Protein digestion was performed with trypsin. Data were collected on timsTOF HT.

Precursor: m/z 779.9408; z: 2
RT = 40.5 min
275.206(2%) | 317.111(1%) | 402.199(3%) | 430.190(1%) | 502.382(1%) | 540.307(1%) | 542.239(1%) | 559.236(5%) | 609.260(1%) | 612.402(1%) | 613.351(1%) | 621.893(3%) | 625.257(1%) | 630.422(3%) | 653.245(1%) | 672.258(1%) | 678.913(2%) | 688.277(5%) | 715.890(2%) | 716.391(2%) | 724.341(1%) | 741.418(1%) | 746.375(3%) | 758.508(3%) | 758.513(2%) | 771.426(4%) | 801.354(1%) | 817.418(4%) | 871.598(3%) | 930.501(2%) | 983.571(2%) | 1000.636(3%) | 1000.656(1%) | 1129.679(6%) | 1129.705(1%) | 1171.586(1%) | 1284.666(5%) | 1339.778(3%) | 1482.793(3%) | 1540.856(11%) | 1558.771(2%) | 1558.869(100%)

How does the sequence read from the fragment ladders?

The precursor's neutral mass is 1557.867 Da, given m/z 779.9408 and charge 2+.

Starting from water plus a proton (19.018), the y series reads from the C-terminus:
y2 275.206: +256.188 = a mass that would fit K + K
y(n) 630.422: +355.216 = a gap, left open
y(n) 758.513: +128.091 = K
y(n) 871.598: +113.085 = L/I
y(n) 1000.636: +129.038 = E
y(n) 1129.679: +129.043 = E
MH+ exceeds the last y ion by 429.20, corresponding to a gap, left open

We read the b series from the N-terminus, starting from a proton (1.007):
b(n) 317.111: +316.104 = a gap, left open
b(n) 430.190: +113.079 = L/I
b(n) 559.236: +129.046 = E
b(n) 688.277: +129.041 = E
b(n) 801.354: +113.077 = L/I
b(n) 1171.586: +370.232 = a gap, left open
b(n) 1284.666: +113.080 = L/I
The whole peptide (MH+ - H2O) lies 256.20 above the last b ion, matching a mass that would fit K + K

From b 1171.586, y 630.422 and the neutral mass: 242.13 = a gap that may be E + L/I, or K + N (this step gives no order)

Together the steps give [316.104 Da]LEELK[242.13 Da]L[256.188 Da], with each open stretch written as its mass. L is written for L/I.

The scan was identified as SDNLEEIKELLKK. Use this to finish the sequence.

316.104 = SDN (calculated 316.102)
242.13 = EL (calculated 242.127)
256.188 = KK (calculated 256.190)
Peptide mass: 1557.861 Da (calculated).

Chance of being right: 99%
Interpreted peaks: 275.206 = y2; 630.422 = y5; 758.513 = y6; 871.598 = y7; 1000.636 = y8; 1129.679 = y9; 621.893 = y10++; 678.913 = y11++; 317.111 = b3; 430.190 = b4; 559.236 = b5; 688.277 = b6; 801.354 = b7; 1171.586 = b10; 1284.666 = b11; 612.402 = y5-H2O; 1339.778 = y11-NH3; 402.199 = a4; 771.426 = precursor-NH3++; 1558.869 = precursor